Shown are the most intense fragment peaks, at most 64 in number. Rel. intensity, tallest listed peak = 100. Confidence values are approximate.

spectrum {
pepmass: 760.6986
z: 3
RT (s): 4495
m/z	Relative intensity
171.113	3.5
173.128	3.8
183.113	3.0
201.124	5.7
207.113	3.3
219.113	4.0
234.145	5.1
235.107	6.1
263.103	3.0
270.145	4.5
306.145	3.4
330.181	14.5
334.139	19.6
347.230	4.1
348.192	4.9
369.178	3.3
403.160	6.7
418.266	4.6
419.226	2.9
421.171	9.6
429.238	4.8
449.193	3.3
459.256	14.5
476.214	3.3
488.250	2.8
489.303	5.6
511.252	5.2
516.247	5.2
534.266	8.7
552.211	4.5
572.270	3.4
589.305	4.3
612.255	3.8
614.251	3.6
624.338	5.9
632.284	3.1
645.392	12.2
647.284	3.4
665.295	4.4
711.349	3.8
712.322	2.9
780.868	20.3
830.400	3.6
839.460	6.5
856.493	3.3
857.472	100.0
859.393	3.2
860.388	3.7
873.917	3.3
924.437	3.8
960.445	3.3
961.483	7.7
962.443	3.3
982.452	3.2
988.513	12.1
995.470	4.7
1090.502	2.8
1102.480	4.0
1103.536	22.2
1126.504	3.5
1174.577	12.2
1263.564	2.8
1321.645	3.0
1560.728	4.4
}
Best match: LGFDTSVPSLHMC[Carbamidomethyl]FTGAPGTGK (90%)
Molecular formula: C100H154N26O31S2; Mass error: +1.1 ppm; Intensity explained: 16%; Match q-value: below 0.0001; From protein: CbbX protein (cbbX, D8LPQ0); Precursor neutral mass: 2279.074 Da; Order taken from the database: L1-G2, F3-D4, P8-L10, C13-A17, P18-K22
Fragment ions: b2+ (171.113), y5+ (459.256), b5-H2O+ (516.247), y12++ (632.284), y15++ (780.868), y16++ (830.400), y17++ (873.917), y18++ (924.437), y10+ (995.470), y11+ (1126.504), y12+ (1263.564), y15+ (1560.728)

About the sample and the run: Derived from Ectocarpus siliculosus. The protein sample was treated with trypsin for digestion. Acquisition details: instrument Q Exactive HF-X, fragmentation HCD.